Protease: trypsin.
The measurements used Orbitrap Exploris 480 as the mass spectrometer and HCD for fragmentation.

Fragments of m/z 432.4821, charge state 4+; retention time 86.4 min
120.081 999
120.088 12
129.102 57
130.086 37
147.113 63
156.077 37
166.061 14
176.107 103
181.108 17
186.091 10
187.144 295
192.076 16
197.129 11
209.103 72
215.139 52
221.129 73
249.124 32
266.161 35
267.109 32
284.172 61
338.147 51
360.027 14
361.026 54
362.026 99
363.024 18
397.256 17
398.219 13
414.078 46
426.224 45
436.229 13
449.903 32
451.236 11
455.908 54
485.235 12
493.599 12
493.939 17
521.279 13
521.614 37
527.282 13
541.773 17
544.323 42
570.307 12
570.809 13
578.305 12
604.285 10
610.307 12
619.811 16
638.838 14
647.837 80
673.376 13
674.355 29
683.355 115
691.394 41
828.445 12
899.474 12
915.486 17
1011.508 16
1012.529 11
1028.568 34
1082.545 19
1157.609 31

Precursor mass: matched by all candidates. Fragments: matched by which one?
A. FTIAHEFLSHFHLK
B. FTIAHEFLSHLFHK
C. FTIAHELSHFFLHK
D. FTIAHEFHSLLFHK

Answer: C, FTIAHELSHFFLHK. b and y ions that find a matching peak: 12 for A, 12 for B, 17 for C and 12 for D.

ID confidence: very strong
Peaks accounted for: 120.081: immonium F, 129.102: y1-H2O, 130.086: y1-NH3, 147.113: y1, 181.108: internal AH-CO, 187.144: internal TI-CO, 197.129: internal TI-H2O, 209.103: internal AH, 215.139: internal TI, 221.129: a2, 249.124: b2, 266.161: y2-H2O, 267.109: internal HE, 284.172: y2, 338.147: internal AHE, 397.256: y3, 398.219: internal FLH, 455.908: y11+++, 493.599: y12+++, 527.282: y13+++, 544.323: y4, 570.307: b5, 638.838: y10-H2O++, 647.837: y10++, 683.355: y11++, 691.394: y5, 828.445: y6, 899.474: b8, 915.486: y7, 1028.568: y8, 1157.609: y9